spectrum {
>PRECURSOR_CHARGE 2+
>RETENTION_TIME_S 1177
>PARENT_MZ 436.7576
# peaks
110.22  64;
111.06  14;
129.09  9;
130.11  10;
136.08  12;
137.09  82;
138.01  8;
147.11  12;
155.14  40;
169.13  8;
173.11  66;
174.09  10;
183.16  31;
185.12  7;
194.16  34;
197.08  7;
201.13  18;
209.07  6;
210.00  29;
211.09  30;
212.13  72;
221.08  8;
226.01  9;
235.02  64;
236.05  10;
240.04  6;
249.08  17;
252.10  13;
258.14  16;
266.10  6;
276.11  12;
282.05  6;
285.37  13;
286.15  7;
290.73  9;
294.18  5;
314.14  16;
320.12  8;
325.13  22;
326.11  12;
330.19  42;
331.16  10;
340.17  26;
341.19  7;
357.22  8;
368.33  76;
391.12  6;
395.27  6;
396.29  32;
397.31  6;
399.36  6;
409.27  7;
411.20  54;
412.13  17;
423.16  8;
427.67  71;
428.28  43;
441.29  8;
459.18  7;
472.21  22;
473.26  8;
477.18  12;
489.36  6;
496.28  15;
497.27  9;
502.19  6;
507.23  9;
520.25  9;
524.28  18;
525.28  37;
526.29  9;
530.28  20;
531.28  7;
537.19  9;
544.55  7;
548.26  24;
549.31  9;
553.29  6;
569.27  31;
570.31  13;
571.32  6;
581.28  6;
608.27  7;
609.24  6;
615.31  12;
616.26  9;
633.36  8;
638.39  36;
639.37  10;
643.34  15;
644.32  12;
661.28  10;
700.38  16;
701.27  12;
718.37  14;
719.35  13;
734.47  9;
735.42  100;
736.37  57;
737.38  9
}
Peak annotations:
- 155.14: y1 +K(+8)
- 212.13: y2 +G
- 325.13: y3 +L
- 396.29: y4 +A
- 525.28: y5 +E
- 638.39: y6 +L
- 735.42: y7 +P
- 368.33: y7^2+
- 235.02: b2 +HP
- 477.18: b4 +LE
- 548.26: b5 +A
- 661.28: b6 +L
- 718.37: b7 +G
- 137.09: y1-18
- 194.16: y2-18
- 507.23: y5-18
- 330.19: b3-18
- 459.18: b4-18
- 530.28: b5-18
- 643.34: b6-18
- 700.38: b7-18
- 320.12: a3
- 633.36: a6
- 427.67: precursor-18^2+
- 397.31: y4 M+1
- 526.29: y5 M+1
- 531.28: b5-18 M+1
- 549.31: b5 M+1
- 639.37: y6 M+1
- 736.37: y7 M+1
Leading candidate: HPLEALGK(+8) (prob. 99%)
Mods: a heavy SILAC label on K8
Molecular formula: C33[13C]6H65N9[15N]2O11
Monoisotopic mass: 871.5007 Da
Explained intensity: 49%
Bond coverage: 7 of 7
Source protein: Elongation factor 1-gamma 2 (TEF4, P36008)
Species: Saccharomyces cerevisiae
Measured neutral mass: 871.501 Da
Order taken from the database: none

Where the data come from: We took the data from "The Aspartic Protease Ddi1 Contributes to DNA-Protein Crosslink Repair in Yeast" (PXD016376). The sample material stems from Saccharomyces cerevisiae. Recorded for this sample: material: chromatin fraction. Enzyme: trypsin. The peptide ions were fragmented by HCD; the mass spectrometer was Orbitrap Fusion. Fragment m/z values are accurate only to about 0.5.